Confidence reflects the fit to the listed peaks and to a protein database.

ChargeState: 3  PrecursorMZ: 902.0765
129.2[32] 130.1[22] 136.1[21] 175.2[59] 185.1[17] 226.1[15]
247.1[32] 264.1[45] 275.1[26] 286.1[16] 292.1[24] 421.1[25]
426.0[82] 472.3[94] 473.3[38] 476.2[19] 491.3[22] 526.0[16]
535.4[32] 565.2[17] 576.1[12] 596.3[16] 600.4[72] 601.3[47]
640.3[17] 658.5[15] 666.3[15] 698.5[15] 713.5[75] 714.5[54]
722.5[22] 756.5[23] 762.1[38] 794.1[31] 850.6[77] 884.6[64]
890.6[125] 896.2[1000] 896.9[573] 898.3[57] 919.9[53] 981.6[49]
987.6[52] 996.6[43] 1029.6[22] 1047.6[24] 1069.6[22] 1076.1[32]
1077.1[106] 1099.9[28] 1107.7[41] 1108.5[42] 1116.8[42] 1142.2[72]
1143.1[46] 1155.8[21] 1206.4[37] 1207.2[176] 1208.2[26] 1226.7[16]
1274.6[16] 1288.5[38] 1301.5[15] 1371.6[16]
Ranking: {"QYEMGECTRGGFCNFMHLKPISR": "99%"}
Share of listed intensity explained: 65% | Backbone bonds with an ion: 9 of 22 | Residues whose order the peaks leave open: Q1-Y2, G5-F15, P20-S22
Assignments: 175.2 is y1, 472.3 is y4, 600.4 is y5, 713.5 is y6, 850.6 is y7, 426.0 is y7 2+, 981.6 is y8, 491.3 is y8 2+, 1077.1 is y19 2+, 1207.2 is y21 2+, 292.1 is b2, 421.1 is b3, 996.6 is b17 2+, 275.1 is b2-NH3, 264.1 is a2, 896.2 is precursor-H2O 3+, 896.9 is precursor-NH3 3+, 136.1 is immonium Y, 473.3 is y4 isotope

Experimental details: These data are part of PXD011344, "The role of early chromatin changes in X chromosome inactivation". Source species: Mus musculus. Proteolysis was carried out with trypsin. Instrument: Orbitrap Fusion, HCD. Fragment masses are of low resolution, good to about 0.5 m/z.